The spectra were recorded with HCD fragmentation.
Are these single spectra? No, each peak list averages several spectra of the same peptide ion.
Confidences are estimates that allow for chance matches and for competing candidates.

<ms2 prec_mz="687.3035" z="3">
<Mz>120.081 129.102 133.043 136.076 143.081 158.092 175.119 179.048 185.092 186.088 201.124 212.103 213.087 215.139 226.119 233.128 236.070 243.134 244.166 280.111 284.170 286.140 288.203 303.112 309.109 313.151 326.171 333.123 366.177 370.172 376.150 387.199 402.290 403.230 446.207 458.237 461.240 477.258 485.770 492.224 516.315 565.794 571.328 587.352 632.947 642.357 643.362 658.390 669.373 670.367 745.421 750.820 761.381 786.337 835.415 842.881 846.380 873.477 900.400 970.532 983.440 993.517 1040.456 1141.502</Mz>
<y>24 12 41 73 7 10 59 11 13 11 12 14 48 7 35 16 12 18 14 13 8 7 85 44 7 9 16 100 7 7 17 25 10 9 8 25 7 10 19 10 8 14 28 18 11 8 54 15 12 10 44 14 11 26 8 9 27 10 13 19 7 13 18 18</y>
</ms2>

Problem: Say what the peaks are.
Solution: 175.12 (y1 +R), 387.20 (y3 +PD), 458.24 (y4 +A), 571.33 (y5 +I), 846.38 (y7 +C(cam)D), 983.44 (y8 +H), 492.22 (y8^2+), 1040.46 (y9 +G), 1141.50 (y10 +T), 750.82 (y13^2+ +NNM), 786.34 (y14^2+ +A), 842.88 (y15^2+ +I), 900.40 (y16^2+ +D), 632.95 (y17^3+ +P), 376.15 (b3 +YPD), 158.09 (y1-NH3), 370.17 (y3-NH3), 233.13 (a2), 326.17 (int PDI), 133.04 (Imm-C(cam)), 136.08 (Imm-Y)

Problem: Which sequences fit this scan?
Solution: YPDIANNMTGHC(cam)DIAPDR (confidence 0.99)